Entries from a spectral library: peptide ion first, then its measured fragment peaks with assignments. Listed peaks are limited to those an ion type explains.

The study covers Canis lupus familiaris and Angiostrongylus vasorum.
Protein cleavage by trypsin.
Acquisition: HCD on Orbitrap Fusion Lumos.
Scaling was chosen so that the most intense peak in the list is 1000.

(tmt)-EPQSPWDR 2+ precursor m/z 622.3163
158.092 [42] <y1-NH3>
175.119 [525] <y1>
226.118 [70] <PQ internal>
230.170 [382] <whole tag>
256.144 [66] <PW-CO internal>
273.119 [44] <y2-NH3>
284.139 [92] <PW internal>
313.150 [88] <PQS internal>
331.218 [377] <a1>
359.213 [562] <b1>
399.166 [100] <PWD internal>
456.265 [46] <b2>
486.198 [57] <SPWD internal>
556.251 [167] <y4-NH3>
556.329 [62] <a3>
573.278 [139] <y4>
584.324 [206] <b3>
613.311 [58] <parent-H2O++>
643.283 [55] <y5-NH3>
643.361 [123] <a4>
653.345 [122] <b4-H2O>
660.310 [114] <y5>
671.356 [354] <b4>
711.309 [82] <PQSPWD internal>
788.368 [48] <y6>
867.410 [40] <y7-H2O>
868.395 [82] <y7-NH3>
885.420 [1000] <y7>
926.493 [47] <a6>
954.488 [37] <b6>
1069.512 [135] <b7>
Posterior probability: 0.99